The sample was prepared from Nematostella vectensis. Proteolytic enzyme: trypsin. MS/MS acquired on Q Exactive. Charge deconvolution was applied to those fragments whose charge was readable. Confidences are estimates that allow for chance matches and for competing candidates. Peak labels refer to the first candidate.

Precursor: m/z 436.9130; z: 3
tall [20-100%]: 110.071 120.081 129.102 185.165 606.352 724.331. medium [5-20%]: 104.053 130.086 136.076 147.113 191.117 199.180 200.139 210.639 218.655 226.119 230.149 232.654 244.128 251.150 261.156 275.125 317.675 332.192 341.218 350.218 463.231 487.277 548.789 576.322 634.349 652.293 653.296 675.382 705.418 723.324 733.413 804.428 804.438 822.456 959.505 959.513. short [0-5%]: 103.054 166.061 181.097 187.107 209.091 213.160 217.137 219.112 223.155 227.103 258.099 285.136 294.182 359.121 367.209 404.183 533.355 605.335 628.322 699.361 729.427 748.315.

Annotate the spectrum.
immonium M (104.053); immonium H (110.071); immonium F (120.081); y1-18 (129.102); y1-17 (130.086); y1 (147.113); a2 (185.165); b2 (213.160); int. LH-28 (223.155); y2-17 (244.128); int. LH (251.150); y2 (261.156); int. HH (275.125); int. HF (285.136); b5^2+ (317.675); y3 (332.192); b3 (350.218); b6^2+ (367.209); y4 (463.231); b4 (487.277); y9^2+ (548.789); y5 (576.322); y10^2+ (605.335); a5 (606.352); b5 (634.349); y6 (675.382); a6 (705.418); b6 (733.413); y7 (822.456); y8 (959.513)

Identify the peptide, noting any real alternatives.
VLHHFVLMANK (confidence 0.99)

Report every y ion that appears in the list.
y1, y2, y3, y4, y5, y6, y7, y8, y9 and y10.

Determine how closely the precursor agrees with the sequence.
Against the calculated m/z of 436.9130, the error is -0.1 ppm.

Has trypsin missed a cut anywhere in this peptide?
No missed sites.

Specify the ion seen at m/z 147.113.
The peak at m/z 147.113 comes from y1, that is, the last residue (K), charge 1+.